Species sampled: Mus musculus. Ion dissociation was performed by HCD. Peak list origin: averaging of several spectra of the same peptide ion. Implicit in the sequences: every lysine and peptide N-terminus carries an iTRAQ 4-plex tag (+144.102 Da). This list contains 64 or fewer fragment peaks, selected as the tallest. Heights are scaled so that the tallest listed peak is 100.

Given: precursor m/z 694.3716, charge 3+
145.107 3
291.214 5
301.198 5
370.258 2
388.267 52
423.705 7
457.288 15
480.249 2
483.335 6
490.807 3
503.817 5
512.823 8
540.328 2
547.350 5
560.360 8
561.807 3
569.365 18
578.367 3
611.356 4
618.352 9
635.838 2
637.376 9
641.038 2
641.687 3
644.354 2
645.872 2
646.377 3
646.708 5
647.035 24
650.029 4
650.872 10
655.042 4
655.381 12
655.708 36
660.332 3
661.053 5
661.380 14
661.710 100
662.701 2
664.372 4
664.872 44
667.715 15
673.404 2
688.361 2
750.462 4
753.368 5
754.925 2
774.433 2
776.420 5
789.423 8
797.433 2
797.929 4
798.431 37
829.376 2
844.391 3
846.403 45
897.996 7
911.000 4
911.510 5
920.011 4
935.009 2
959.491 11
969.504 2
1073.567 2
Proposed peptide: ERTEADLPKPTS(ph)PK
ID confidence: 98%
Modified residues: phosphorylation on S12; Molecular formula: C79[13C]9H150N22[15N]3O30P; Monoisotopic mass: 2080.0931 Da; Share of listed intensity explained: 62%; Bond coverage: 6 of 13; Protein match: SH3 domain-binding protein 1 (Sh3bp1, P55194); Location: 524-537; Species: Mus musculus
Assignments: y1 at 291.21, y2 at 388.27, y5 at 753.37, y7^2 at 561.81, y8^2 at 618.35, b4 at 660.33, b6 at 846.40, b6^2 at 423.71, b7 at 959.49, b7^2 at 480.25, b9^2 at 664.87, y2-H2O at 370.26, y3-H3PO4 at 457.29, y5-H3PO4 at 655.38, y7-H3PO4^2 at 512.82, y8-H3PO4^2 at 569.37, b6-NH3 at 829.38, b11-H2O^2 at 754.93, b12-H3PO4^2 at 798.43, precursor-H3PO4^3 at 661.71, precursor-H2O^3 at 688.36, LPK internal at 483.34, intact tag at 145.11